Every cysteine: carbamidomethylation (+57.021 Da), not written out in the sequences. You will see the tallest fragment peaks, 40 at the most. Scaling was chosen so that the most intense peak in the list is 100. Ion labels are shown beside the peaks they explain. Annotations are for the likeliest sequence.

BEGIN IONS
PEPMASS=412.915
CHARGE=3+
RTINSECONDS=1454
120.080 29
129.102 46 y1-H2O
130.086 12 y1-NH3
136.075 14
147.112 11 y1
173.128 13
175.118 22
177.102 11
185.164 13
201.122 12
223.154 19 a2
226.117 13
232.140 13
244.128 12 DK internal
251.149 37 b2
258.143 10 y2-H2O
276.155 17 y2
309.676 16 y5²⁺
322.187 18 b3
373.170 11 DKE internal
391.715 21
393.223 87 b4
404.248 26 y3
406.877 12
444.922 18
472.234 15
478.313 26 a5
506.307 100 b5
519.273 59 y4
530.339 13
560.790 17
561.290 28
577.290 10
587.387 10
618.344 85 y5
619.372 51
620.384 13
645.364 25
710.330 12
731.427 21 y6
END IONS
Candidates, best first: {"HLAALLVDKEK": "99%"}
Modified residues: none
Formula: C56H97N15O16
Calculated monoisotopic mass: 1235.7238 Da
Backbone bonds with an ion: 9 of 10
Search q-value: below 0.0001
From protein: Probable delta-1-pyrroline-5-carboxylate synthase (alh-13, P54889)
Position in protein: 384-394
Measured neutral mass: 1235.723 Da
Order not fixed by the main ion series: H1-L2

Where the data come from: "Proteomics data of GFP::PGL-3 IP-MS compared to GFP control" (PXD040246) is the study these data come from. The biological material was derived from Caenorhabditis elegans. Experimental condition: material: embryos; treatment: heat stress (26 °C); extract: GFP-Trap immunoprecipitation. The sample was digested using trypsin. MS instrument: Orbitrap Exploris 480 | fragmentation: HCD.